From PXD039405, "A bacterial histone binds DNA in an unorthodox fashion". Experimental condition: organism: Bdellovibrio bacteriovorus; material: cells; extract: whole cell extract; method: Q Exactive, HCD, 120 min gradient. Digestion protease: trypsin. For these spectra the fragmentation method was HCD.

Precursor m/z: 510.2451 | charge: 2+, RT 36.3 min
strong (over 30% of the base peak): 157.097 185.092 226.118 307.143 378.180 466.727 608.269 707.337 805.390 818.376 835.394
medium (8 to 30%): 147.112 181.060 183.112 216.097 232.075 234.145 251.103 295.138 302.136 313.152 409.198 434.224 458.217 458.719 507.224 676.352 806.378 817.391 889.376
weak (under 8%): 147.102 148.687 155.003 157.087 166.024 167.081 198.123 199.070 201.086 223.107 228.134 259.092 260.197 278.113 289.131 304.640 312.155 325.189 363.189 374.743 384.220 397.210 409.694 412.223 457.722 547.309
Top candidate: SPQVTEAC[+57.0215]K (confidence 0.99)
Modifications: carbamidomethylation on C8
Elemental formula: C41H70N12O16S
Precursor error: +0.3 ppm
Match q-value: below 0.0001
Residues whose order the peaks leave open: none
Peaks accounted for: {"147.112": "y1", "307.143": "y2", "378.180": "y3", "507.224": "y4", "608.269": "y5", "304.640": "y5²⁺", "707.337": "y6", "835.394": "y7", "466.727": "y8²⁺", "185.092": "b2", "313.152": "b3", "412.223": "b4", "289.131": "y2-H2O", "817.391": "y7-H2O", "818.376": "y7-NH3", "409.198": "y7-H2O²⁺", "409.694": "y7-NH3²⁺", "457.722": "y8-H2O²⁺", "458.217": "y8-NH3²⁺", "167.081": "b2-H2O", "295.138": "b3-H2O", "157.097": "a2", "198.123": "int(PQ-CO)", "201.086": "int(EA)", "226.118": "int(PQ)", "228.134": "int(QV)", "232.075": "int(AC[+57.0215])", "302.136": "int(TEA)", "325.189": "int(PQV)", "458.719": "y8-NH3²⁺ iso1"}
Looks chimeric with: SQEEIAESK, charge 2, m/z 510.75; its peaks: b2 216.097, y2 234.145, y3 363.189, y4 434.224, y5 547.309, y6 676.352, y7 805.390